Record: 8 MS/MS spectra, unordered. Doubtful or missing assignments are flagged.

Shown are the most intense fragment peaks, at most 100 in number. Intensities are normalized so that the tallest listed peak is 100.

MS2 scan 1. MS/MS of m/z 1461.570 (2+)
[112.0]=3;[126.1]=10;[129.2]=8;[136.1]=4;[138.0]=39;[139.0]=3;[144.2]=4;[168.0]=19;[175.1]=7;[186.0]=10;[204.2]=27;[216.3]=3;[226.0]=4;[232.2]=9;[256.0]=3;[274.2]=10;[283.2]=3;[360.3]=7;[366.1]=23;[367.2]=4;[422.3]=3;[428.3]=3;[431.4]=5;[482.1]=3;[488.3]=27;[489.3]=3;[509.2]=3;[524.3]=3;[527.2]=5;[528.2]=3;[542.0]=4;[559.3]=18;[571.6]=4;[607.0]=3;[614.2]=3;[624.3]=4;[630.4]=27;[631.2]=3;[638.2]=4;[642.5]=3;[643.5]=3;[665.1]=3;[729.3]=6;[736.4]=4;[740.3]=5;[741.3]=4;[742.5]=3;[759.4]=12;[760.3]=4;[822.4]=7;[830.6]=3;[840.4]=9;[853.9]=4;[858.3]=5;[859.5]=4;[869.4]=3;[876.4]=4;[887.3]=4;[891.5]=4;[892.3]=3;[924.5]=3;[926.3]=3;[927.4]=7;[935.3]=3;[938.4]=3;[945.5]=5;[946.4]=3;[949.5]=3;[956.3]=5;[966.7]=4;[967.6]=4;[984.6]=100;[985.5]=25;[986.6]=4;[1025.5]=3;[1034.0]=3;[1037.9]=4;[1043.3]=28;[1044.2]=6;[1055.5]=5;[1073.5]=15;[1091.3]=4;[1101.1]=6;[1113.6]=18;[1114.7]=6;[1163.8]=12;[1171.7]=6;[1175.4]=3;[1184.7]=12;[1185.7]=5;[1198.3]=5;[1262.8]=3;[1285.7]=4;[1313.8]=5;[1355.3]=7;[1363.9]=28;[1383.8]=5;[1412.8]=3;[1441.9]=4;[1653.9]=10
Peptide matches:
#1 T[Phospho]TESGSDSES[Phospho]KPDQEAEPQEAAGAQGR, probability 35%
#2 TT[Phospho]ESGSDSES[Phospho]KPDQEAEPQEAAGAQGR, probability 20%
#3 T[Phospho]TESGSDS[Phospho]ESKPDQEAEPQEAAGAQGR, probability 15%
#4 TTES[Phospho]GSDSES[Phospho]KPDQEAEPQEAAGAQGR, probability 10%
Peak assignments (first sequence): y1 +R at 175.1, y2 +G at 232.2, y3 +Q at 360.3, y4 +A at 431.4, y5 +G at 488.3, y6 +A at 559.3, y7 +A at 630.4, y8 +E at 759.4, y10 +PQ at 984.6, y11 +E at 1113.6, y12 +A at 1184.7, y16 at 1653.9, y17++ +K at 891.5, b2 +T[Phospho]T at 283.2, y9-H2O at 869.4, y10-NH3 at 967.6, y23-H3PO4++ at 1163.8, b7-H2O at 740.3, b9-H3PO4 at 876.4, b9-H2O at 956.3, b10-H3PO4 at 1043.3, y5 iso1 at 489.3, y7 iso1 at 631.2, y8 iso1 at 760.3, y10 iso1 at 985.5, b10-H3PO4 iso1 at 1044.2, y11 iso1 at 1114.7, y12 iso1 at 1185.7

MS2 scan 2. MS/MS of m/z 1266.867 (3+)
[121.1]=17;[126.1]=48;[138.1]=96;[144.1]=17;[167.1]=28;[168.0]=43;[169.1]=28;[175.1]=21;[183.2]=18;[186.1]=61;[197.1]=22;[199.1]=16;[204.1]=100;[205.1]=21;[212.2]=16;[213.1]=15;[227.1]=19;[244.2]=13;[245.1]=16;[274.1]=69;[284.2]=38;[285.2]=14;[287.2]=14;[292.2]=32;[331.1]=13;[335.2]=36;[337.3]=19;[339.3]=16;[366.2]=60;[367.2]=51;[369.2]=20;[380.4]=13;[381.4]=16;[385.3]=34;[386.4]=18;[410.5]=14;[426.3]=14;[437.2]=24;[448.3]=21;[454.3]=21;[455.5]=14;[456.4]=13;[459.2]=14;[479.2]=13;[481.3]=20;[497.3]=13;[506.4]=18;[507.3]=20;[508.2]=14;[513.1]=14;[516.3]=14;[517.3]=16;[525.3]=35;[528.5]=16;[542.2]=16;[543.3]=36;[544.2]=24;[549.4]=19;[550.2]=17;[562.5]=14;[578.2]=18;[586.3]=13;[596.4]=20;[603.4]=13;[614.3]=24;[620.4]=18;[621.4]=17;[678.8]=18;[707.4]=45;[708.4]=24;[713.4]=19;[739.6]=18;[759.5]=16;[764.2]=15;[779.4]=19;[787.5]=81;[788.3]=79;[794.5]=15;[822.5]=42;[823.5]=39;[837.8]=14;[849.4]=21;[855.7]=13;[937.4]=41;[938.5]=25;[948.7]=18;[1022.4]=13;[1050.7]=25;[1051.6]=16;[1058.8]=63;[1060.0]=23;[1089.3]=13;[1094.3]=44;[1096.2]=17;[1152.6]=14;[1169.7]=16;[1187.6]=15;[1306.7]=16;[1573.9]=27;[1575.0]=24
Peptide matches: unidentified

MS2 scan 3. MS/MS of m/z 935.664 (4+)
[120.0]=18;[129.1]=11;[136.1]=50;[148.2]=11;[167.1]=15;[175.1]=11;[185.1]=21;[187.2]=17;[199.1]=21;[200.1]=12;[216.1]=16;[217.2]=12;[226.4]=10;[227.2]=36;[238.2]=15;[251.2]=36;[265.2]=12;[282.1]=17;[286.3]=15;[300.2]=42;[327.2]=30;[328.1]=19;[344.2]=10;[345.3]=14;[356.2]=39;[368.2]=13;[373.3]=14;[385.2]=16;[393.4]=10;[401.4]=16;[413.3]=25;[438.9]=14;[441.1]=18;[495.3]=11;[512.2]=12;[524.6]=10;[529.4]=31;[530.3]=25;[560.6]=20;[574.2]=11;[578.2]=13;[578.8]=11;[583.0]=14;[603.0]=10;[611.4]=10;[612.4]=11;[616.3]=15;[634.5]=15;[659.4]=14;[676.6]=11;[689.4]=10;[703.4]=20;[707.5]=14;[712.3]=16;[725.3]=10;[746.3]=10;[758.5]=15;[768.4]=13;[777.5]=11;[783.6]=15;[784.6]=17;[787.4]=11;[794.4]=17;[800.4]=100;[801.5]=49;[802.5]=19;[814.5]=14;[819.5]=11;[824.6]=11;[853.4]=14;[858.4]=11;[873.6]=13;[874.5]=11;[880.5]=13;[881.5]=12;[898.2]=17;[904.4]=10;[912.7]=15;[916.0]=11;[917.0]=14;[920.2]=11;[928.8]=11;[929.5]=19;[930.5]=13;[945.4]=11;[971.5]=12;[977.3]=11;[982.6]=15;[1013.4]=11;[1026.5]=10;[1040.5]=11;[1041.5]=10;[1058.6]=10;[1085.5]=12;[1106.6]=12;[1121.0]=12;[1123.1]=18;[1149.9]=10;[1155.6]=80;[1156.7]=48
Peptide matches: unassigned

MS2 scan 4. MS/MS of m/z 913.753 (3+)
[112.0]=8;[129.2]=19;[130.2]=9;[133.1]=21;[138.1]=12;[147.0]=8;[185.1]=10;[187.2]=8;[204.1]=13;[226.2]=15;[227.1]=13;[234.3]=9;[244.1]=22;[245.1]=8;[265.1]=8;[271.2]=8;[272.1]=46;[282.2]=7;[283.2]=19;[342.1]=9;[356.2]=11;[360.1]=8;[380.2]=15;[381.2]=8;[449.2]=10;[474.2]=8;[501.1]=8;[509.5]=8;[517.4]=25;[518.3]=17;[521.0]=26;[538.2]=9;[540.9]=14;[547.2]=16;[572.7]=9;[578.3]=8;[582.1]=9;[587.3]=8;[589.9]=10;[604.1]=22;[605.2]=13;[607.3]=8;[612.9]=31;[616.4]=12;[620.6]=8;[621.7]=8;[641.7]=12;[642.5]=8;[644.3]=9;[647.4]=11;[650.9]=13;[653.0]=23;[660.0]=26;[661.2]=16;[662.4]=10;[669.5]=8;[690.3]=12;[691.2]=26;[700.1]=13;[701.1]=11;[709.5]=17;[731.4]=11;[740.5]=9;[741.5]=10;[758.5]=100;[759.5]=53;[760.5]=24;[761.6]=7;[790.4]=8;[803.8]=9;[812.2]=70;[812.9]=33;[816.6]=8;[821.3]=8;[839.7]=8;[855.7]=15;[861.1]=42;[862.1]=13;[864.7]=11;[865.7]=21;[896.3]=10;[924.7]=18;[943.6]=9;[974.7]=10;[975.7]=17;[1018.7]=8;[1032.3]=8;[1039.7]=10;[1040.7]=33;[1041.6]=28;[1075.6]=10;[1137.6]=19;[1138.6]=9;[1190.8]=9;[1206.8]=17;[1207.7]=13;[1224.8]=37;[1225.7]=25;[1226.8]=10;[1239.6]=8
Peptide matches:
#1 GSHVHSGPTSAGS[Phospho]SSVPSPGQPGSPSVSK, probability 75%
#2 GSHVHSGPTSAGSS[Phospho]SVPSPGQPGSPSVSK, probability 5%
Taxon: Homo sapiens
Peak assignments (first sequence): y2 +SK at 234.3, y5 +PSV at 517.4, y8 +PGS at 758.5, y10 +GQ at 943.6, y11 +P at 1040.7, y11++ at 521.0, y13 +PS at 1224.8, y18++ at 861.1, y22++ at 1039.7, b3 +GSH at 282.2, b11 at 1018.7, b12 +G at 1075.6, y1-H2O at 129.2, b14-H3PO4++ at 616.4, b15-H3PO4++ at 660.0, a8 at 731.4, b6-H2O or y6-NH3 at 587.3, y8-H2O or y16-H2O++ at 740.5, b8-H2O or y8-NH3 at 741.5, y13 iso1 at 1225.7

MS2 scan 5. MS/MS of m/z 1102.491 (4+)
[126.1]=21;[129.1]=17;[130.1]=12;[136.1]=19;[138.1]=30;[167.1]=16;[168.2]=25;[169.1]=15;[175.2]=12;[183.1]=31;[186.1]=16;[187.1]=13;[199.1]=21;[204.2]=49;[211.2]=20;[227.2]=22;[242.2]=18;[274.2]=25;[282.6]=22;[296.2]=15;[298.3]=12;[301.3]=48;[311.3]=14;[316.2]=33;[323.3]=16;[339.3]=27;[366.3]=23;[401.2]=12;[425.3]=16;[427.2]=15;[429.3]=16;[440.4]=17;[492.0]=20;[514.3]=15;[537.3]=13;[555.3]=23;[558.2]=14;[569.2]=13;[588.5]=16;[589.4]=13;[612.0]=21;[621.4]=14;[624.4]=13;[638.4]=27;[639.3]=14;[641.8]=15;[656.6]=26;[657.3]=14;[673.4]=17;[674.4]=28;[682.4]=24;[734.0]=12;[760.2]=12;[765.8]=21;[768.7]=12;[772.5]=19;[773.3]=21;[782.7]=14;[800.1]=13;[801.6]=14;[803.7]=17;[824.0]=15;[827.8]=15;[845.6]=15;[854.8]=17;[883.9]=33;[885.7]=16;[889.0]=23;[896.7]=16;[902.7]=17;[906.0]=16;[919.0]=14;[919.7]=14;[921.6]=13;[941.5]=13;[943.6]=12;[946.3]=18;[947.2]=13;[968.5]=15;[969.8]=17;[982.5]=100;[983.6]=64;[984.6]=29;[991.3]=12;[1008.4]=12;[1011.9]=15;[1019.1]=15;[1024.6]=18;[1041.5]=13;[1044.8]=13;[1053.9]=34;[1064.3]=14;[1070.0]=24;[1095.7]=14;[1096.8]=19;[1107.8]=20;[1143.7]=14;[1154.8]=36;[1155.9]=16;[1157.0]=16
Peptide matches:
#1 ESPLQTPTEDGSEEPGSETSDAKST[Phospho]PTAEDVTAPLVDEGAPGK, probability 20%
#2 ESPLQTPTEDGS[Phospho]EEPGSETSDAKSTPTAEDVTAPLVDEGAPGK, probability 15%
#3 ESPLQTPTEDGSEEPGS[Phospho]ETSDAKSTPTAEDVTAPLVDEGAPGK, probability 10%
#4 ESPLQTPTEDGSEEPGSETS[Phospho]DAKSTPTAEDVTAPLVDEGAPGK, probability 10%
Peak assignments (first sequence): y2 +GK at 204.2, y3 +P at 301.3, y5 +GA at 429.3, y7 +DE at 673.4, y8 +V at 772.5, y9 +L at 885.7, y10 +P at 982.5, y12 +TA at 1154.8, b5 at 555.3, b3-H2O at 296.2, b6-H2O at 638.4, b6-H2O iso1 at 639.3, y12 iso1 at 1155.9

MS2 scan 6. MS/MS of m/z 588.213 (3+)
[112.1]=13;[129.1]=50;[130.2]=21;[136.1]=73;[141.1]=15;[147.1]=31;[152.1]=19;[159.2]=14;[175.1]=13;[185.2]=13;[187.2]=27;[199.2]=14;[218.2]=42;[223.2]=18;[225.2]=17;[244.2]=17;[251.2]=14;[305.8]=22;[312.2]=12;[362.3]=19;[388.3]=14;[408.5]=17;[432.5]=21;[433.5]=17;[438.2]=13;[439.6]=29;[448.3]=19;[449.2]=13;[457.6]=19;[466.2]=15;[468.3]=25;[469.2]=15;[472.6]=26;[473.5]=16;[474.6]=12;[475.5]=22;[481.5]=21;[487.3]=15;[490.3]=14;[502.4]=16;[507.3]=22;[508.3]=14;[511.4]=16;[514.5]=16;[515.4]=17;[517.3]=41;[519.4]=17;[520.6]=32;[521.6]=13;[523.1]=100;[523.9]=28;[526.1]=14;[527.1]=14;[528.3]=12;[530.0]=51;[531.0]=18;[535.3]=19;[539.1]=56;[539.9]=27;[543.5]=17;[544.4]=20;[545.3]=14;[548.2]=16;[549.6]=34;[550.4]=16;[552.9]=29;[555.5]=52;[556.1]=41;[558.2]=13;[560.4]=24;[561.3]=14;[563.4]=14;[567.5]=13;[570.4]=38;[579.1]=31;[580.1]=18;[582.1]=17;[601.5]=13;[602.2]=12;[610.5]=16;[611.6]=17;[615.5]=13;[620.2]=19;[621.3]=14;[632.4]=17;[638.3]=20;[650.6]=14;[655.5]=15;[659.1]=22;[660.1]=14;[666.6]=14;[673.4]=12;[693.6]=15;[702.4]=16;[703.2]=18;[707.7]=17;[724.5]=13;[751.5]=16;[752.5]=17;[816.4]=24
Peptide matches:
#1 YSHSYLS[Phospho]DS[Phospho]DTEAK, probability 80%
#2 YSHSYLS[Phospho]DSDT[Phospho]EAK, probability 10%
Taxon: Homo sapiens
Peak assignments (first sequence): y1 +K at 147.1, y2 +A at 218.2, y4 +TE at 448.3, b2 +YS at 251.2, b3 +H at 388.3, b5 +SY at 638.3, b8++ +LS[Phospho]D at 517.3, y1-H2O at 129.1, y6-H3PO4 at 632.4, a2 at 223.2, y5 or y9++ at 563.4, b6 or y13-H3PO4++ at 751.5, parent-H3PO4+++ at 555.5, imm(Y) at 136.1

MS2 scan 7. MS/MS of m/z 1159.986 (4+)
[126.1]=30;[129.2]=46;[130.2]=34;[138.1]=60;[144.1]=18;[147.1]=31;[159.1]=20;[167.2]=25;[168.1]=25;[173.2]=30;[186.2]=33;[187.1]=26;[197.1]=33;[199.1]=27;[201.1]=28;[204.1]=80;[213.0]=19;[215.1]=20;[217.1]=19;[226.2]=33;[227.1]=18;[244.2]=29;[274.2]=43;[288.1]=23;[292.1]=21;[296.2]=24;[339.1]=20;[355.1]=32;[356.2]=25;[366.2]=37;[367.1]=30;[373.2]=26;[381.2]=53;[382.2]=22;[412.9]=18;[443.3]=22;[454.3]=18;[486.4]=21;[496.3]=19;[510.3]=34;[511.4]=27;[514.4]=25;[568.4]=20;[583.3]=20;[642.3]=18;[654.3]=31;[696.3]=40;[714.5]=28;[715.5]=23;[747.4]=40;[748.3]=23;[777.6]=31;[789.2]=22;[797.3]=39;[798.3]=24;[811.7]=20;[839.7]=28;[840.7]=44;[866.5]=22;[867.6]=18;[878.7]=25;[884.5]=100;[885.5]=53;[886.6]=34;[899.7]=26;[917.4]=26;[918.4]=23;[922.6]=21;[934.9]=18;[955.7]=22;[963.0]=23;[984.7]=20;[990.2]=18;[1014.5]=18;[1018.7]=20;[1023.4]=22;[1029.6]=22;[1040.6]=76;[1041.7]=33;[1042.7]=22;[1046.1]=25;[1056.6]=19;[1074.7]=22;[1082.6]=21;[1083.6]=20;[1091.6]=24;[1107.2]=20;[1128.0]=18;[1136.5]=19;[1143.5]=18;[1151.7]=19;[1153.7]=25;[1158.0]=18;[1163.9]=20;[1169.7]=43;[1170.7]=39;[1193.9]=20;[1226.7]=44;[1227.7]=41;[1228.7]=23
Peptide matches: unknown

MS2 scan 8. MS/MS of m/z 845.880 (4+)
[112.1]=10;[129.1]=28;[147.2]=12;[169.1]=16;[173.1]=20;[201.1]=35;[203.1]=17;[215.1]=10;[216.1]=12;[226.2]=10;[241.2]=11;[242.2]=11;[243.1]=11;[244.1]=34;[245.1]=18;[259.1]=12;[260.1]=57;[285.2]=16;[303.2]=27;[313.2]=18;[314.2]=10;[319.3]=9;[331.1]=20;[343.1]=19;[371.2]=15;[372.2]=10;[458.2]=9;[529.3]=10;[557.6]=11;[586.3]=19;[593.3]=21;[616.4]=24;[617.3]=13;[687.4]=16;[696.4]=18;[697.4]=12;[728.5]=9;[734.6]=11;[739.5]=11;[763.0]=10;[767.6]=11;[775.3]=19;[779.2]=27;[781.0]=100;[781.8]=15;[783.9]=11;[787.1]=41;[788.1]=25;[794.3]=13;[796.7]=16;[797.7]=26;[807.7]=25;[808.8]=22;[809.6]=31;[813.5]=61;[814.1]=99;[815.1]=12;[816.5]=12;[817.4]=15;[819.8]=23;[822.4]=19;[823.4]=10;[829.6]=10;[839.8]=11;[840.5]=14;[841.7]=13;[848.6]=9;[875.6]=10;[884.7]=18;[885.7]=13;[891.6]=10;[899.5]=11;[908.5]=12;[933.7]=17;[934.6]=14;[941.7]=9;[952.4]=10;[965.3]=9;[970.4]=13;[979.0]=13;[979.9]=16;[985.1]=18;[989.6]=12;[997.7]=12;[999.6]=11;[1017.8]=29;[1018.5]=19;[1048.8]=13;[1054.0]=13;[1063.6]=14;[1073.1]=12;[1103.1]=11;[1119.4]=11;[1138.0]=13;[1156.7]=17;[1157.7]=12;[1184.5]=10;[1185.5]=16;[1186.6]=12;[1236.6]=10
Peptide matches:
#1 SDGAPASDSKPGSSEAAPSSKETPAAT[Phospho]EAPSSTPK, probability 55%
#2 SDGAPASDSKPGSSEAAPSSKET[Phospho]PAATEAPSSTPK, probability 20%
#3 SDGAPASDSKPGSSEAAPSSKETPAATEAPSST[Phospho]PK, probability 5%
Peak assignments (first sequence): y1 +K at 147.2, y2 +P at 244.1, y6 at 616.4, y7 +A at 687.4, y12 at 1236.6, y18++ at 933.7, b2 +SD at 203.1, b3 +G at 260.1, b4 +A at 331.1, b7 +PAS at 586.3, b23++ at 1073.1, y1-H2O at 129.1, y10-H3PO4 at 970.4, a4 at 303.2

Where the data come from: The sample was sourced from Homo sapiens. Spectra from Orbitrap Fusion Lumos. Fragment masses are of low resolution, good to about 0.5 m/z.